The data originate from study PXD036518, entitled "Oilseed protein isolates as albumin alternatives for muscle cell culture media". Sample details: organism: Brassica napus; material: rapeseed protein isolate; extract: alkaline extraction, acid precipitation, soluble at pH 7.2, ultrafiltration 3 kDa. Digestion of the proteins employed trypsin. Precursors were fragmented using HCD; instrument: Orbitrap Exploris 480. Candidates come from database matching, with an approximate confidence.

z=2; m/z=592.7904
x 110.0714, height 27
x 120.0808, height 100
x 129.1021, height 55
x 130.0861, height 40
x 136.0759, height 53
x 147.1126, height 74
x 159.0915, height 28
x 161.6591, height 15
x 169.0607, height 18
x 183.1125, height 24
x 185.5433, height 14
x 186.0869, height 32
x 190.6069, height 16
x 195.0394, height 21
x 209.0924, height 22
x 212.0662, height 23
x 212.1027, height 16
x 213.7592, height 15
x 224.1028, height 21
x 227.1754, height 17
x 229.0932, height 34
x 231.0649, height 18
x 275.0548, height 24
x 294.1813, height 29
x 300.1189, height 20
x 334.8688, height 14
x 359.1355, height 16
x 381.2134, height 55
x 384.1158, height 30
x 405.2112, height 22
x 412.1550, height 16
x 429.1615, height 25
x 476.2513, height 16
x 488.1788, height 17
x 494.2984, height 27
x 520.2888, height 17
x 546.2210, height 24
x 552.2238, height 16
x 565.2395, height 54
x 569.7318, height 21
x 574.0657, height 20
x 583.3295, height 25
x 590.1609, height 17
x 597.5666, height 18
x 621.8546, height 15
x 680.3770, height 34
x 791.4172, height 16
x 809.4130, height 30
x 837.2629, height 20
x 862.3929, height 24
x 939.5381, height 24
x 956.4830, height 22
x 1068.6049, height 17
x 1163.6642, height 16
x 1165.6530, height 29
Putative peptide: NNFEWISFK - 0.99
Modifications: none | Chemical formula: C57H77N13O15 | Precursor mass error: +0.0 ppm | Bonds covered: 7 of 8 | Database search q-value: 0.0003 | Order not fixed by the main ion series: none
Labelled peaks: 120.0808 = imm. F, 129.1021 = y1-H2O+, 130.0861 = y1-NH3+, 147.1126 = y1+, 159.0915 = imm. W, 212.0662 = b2-NH3+, 229.0932 = b2+, 294.1813 = y2+, 359.1355 = b3-NH3+, 381.2134 = y3+, 405.2112 = y6++, 488.1788 = b4-NH3+, 494.2984 = y4+, 680.3770 = y5+, 809.4130 = y6+, 956.4830 = y7+